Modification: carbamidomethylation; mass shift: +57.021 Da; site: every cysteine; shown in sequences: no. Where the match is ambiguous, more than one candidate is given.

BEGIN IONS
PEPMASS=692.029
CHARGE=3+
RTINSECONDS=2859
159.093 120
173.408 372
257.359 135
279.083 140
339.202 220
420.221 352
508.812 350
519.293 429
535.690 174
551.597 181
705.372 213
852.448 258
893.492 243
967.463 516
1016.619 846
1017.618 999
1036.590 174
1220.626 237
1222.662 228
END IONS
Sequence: APNLQGLGAATIDFWVSTGR, highly likely, 90%
Elemental formula: C93H144N26O28
Share of listed intensity explained: 38%
Cleavages seen: 6 of 19
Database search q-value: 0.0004
From protein: Menaquinol-cytochrome c reductase cytochrome c subunit (qcrC, A0A0D8FWD7)
Species: Ferrimicrobium acidiphilum
Measured neutral mass: 2073.065 Da
Residues whose order the peaks leave open: A1-A10, T11-I12, S17-R20
Explained peaks: y8 (967.463); y5 (519.293); y4 (420.221); y7 (852.448); b10 (893.492); b13 (1222.662); y6 (705.372); imm(W) (159.093)

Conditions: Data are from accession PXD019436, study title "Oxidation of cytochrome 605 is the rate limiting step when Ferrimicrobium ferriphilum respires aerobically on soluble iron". Sample species: Ferrimicrobium acidiphilum DSM 19497. The sample: strain: DSM 19497; material: cells. Proteolysis: trypsin. The mass spectrometer used was Orbitrap Fusion, with HCD as the fragmentation method.